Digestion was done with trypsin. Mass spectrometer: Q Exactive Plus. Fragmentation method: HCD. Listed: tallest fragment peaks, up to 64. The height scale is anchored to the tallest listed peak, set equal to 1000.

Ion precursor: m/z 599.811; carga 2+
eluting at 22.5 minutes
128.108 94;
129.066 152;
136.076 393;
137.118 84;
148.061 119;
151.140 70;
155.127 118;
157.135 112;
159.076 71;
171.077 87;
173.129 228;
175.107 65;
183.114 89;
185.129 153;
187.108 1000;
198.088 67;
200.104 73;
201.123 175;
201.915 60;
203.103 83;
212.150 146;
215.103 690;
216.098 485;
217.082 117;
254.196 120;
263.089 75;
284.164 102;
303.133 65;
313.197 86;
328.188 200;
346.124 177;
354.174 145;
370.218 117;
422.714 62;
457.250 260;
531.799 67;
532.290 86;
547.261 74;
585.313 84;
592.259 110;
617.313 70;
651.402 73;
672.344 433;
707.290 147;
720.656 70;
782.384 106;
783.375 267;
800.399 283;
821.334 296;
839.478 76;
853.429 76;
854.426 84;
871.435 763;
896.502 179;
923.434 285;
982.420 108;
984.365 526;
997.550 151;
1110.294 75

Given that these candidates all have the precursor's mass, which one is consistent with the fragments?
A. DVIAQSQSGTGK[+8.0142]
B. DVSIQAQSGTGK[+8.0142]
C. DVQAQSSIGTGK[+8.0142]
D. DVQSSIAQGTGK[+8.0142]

Option A, DVIAQSQSGTGK[+8.0142].

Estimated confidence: very strong
Annotated peaks: 155.127 y1+; 212.150 y2+; 313.197 y3+; 370.218 y4+; 457.250 y5+; 585.313 y6+; 672.344 y7+; 800.399 y8+; 871.435 y9+; 215.103 b2+; 328.188 b3+; 137.118 y1-H2O+; 782.384 y8-H2O+; 783.375 y8-NH3+; 853.429 y9-H2O+; 187.108 a2+; 157.135 int(IA-CO); 159.076 int(GT); 185.129 int(IA); 198.088 int(QS-H2O); 200.104 int(AQ); 216.098 int(QS); 303.133 int(SQS)